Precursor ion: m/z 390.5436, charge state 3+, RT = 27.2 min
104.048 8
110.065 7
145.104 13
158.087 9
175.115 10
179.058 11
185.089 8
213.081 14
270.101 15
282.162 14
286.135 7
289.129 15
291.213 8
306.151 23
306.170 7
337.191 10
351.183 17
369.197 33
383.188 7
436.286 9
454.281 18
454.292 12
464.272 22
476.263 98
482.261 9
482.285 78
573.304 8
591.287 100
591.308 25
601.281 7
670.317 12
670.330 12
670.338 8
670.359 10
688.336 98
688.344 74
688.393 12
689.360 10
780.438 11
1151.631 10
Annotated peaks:
ion	m/z
y2-NH3	289.129
b2-H2O	351.183
b2	369.197
a3	454.292
b3-H2O	464.272
y4	476.263
b3	482.285
y5	591.287
y6-H2O	670.338
y6	688.344
Call: (itraq4)-HSLPDGLMR
Posterior probability: 0.99
Modifications: an iTRAQ 4-plex tag on the N-terminus | Elemental formula: C47[13C]3H84N15[15N]O14S | Calculated monoisotopic mass: 1168.6145 Da | Intensity explained: 52% | Backbone bonds with an ion: 4 of 8 | Observed mass: 1168.609 Da | Stretches of unproven order: H1-S2, G6-R9

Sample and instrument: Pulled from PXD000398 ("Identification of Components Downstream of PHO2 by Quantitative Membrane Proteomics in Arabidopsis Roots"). The sample material stems from Arabidopsis thaliana. Conditions of this sample: material: root; fraction: SCX fraction 48. The sample was digested using trypsin. Instrument used: TripleTOF 5600.